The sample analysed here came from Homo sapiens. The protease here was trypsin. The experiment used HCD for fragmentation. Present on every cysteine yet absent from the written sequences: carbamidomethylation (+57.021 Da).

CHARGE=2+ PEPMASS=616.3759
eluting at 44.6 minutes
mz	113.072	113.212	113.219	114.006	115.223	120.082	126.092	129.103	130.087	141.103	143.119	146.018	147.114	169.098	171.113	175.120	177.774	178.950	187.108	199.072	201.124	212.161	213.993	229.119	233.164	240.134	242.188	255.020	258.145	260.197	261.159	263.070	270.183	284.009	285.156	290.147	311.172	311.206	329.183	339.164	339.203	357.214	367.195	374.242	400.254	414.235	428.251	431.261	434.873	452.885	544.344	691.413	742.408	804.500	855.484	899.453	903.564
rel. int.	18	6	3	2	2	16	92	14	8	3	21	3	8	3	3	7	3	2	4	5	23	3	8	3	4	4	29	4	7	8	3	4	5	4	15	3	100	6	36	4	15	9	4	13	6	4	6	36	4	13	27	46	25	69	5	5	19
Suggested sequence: (ac)-ASKVLFLGNLK
Probability correct: 0.90
Could also be: ASK(ac)VLFLGNLK 0.10
These differ only in where the modification sits.
PTMs: acetylation on the N-terminus
Theoretical neutral mass: 1230.7336 Da
Explained intensity: 62%
Taxon: Homo sapiens
Neutral mass: 1230.737 Da
Order not shown by the fragments: A1-K3
Identified fragments for the first candidate: y(1) at 147.114; y(2) at 260.197; y(3) at 374.242; y(4) at 431.261; y(5) at 544.344; y(6) at 691.413; y(7) at 804.500; y(8) at 903.564; b(3) at 329.183; b(4) at 428.251; y(1)-H2O at 129.103; y(1)-NH3 at 130.087; y(2)-H2O at 242.188; y(3)-NH3 at 357.214; y(4)-NH3 at 414.235; b(3)-H2O at 311.172; a(4) at 400.254; LG-CO internal at 143.119; LG internal at 171.113; LF-CO internal at 233.164; LF internal at 261.159; LGN internal at 285.156; F immonium at 120.082